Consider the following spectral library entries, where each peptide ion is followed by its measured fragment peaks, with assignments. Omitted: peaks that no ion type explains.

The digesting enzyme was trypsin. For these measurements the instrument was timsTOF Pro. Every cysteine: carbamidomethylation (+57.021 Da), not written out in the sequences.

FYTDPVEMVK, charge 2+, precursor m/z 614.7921
246.176 (68) = y2+
283.141 (266) = a2+
311.137 (99) = b2+
326.165 (111) = int. PVE
351.693 (60) = y6++
377.220 (61) = y3+
412.184 (23) = b3+
413.200 (28) = int. TDPV
441.195 (68) = int. DPVE
450.718 (19) = y8-H2O++
451.222 (29) = y8-NH3++
457.206 (78) = int. PVEM
459.222 (27) = int. VEMV
506.255 (233) = y4+
509.196 (69) = b4-H2O+
527.205 (25) = b4+
532.258 (54) = y9-H2O++
532.754 (64) = y9-NH3++
556.272 (158) = int. PVEMV
605.318 (52) = y5+
605.782 (48) = parent-H2O++
702.378 (999) = y6+
799.385 (16) = y7-H2O+
817.408 (283) = y7+
900.438 (40) = y8-H2O+
918.448 (736) = y8+
965.390 (25) = b8-H2O+
1063.503 (27) = y9-H2O+
1081.510 (105) = y9+
Confidence: confident, 99%